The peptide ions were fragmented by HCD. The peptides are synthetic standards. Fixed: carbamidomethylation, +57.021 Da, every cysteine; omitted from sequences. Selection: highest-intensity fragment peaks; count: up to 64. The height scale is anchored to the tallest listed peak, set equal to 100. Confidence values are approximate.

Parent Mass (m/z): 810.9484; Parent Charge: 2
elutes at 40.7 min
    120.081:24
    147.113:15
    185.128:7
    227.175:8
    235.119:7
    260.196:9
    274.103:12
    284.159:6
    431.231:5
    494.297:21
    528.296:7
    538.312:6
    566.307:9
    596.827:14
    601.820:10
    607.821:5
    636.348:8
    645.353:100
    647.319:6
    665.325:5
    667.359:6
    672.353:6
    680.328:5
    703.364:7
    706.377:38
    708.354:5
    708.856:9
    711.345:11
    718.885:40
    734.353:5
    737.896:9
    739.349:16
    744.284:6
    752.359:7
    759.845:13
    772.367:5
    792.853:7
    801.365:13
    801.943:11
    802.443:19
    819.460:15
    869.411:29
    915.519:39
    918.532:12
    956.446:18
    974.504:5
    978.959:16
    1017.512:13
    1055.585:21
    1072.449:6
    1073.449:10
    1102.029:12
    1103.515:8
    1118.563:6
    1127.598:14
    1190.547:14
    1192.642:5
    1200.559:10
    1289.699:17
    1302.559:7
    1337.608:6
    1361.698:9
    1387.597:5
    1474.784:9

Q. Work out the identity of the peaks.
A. 120.081: Imm-F | 147.113: y1 | 185.128: b2 | 235.119: int(PH) | 260.196: y2 | 494.297: y4 | 528.296: y9++ | 538.312: a5 | 566.307: b5 | 596.827: y10++ | 607.821: b11++ | 636.348: y11-H2O++ | 645.353: y11++ | 672.353: b12-H2O++ | 703.364: b6 | 706.377: y6 | 718.885: y12++ | 737.896: b13++ | 801.943: p-H2O++ | 802.443: p-H2O++ M+1 | 819.460: y7 | 915.519: b8 | 918.532: y8 | 1055.585: y9 | 1127.598: b10 | 1192.642: y10 | 1289.699: y11 | 1361.698: b12 | 1474.784: b13

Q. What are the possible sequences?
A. ALFPHHVIPDSFLK
Confidence in the match: 99%

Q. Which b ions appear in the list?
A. b2, b5, b6, b8, b10, b11, b12 and b13.

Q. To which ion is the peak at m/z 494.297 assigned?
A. m/z 494.297, ion y4, the last 4 residues (SFLK), charge 1+.

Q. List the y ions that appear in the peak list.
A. y1, y2, y4, y6, y7, y8, y9, y10, y11 and y12.

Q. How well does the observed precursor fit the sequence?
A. We calculate m/z 810.9485, so the error is -0.1 ppm.